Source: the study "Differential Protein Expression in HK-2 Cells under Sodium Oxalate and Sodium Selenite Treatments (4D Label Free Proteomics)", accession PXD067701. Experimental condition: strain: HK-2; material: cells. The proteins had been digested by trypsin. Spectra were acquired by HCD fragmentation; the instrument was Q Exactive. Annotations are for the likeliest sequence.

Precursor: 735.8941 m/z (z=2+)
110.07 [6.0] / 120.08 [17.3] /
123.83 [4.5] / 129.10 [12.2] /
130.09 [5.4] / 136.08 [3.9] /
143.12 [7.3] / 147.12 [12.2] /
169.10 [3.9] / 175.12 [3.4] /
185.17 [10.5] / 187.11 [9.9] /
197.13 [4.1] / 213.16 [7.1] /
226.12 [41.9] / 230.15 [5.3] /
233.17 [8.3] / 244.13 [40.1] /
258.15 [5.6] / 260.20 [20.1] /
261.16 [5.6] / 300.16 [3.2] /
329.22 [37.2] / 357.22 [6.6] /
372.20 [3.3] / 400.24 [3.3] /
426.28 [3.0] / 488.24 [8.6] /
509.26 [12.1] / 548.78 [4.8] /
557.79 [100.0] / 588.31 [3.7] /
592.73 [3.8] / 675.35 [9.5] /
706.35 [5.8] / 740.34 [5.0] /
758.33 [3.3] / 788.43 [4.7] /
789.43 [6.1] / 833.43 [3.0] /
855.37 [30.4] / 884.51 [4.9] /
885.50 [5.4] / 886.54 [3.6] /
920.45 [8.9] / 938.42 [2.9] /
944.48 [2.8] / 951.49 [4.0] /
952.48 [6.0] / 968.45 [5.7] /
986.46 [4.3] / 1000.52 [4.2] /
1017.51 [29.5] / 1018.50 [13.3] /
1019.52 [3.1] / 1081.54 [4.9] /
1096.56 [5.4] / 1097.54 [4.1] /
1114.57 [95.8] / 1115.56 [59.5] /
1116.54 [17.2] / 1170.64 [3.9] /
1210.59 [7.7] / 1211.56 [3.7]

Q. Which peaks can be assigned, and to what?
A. 147.12 (y1 +K); 260.20 (y2 +L); 833.43 (y7); 920.45 (y8 +S); 1017.51 (y9 +P); 509.26 (y9^2); 1114.57 (y10 +P); 557.79 (y10^2); 187.11 (b2 +VS); 244.13 (b3 +G); 357.22 (b4 +L); 1096.56 (b11); 129.10 (y1-H2O); 130.09 (y1-NH3); 1097.54 (y10-NH3); 548.78 (y10-H2O^2); 169.10 (b2-H2O); 226.12 (b3-H2O); 329.22 (a4); 258.15 (int. SGL)

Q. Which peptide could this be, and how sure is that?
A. VSGLPPSGSWQDLK
ID confidence: 99%

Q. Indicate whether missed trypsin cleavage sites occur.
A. No.

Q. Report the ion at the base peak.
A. The m/z 557.79 peak is y10^2, meaning the last 10 residues (PPSGSWQDLK), charge 2+.

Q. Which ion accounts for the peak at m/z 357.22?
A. m/z 357.22 is labelled b4, which refers to the first 4 residues (VSGL), charge 1+.